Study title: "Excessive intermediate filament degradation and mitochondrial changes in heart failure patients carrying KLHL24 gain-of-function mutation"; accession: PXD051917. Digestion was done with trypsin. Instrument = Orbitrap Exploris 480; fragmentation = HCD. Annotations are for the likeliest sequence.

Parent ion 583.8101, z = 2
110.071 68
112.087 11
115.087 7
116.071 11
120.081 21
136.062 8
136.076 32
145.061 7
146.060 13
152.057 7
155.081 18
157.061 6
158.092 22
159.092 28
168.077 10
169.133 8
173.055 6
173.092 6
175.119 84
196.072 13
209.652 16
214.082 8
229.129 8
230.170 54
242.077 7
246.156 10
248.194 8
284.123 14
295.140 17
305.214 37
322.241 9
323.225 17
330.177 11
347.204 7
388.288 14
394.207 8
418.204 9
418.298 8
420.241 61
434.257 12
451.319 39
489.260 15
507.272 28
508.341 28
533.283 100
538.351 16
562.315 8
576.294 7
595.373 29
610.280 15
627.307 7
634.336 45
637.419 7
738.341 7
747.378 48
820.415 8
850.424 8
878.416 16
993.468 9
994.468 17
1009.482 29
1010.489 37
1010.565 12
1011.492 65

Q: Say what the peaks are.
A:
  533.283 y(4)
  175.119 y(1)
  420.241 b(1)
  747.378 y(6)
  634.336 b(3)
  305.214 whole tag
  159.092 W immonium
  158.092 y(1)-NH3
  112.087 R-NH3 immonium
  330.177 y(3)-NH3
  246.156 y(2)
  229.129 y(2)-NH3
  820.415 b(4)
  347.204 y(3)

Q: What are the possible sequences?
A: [+304.2071]-DVDWTAR
Estimated probability: 0.99

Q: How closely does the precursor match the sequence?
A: The theoretical value, m/z 583.8099, yields a relative error of +0.4 ppm.

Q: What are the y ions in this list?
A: y1, y2, y3, y4 and y6.

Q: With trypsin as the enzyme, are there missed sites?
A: Missed sites: 0.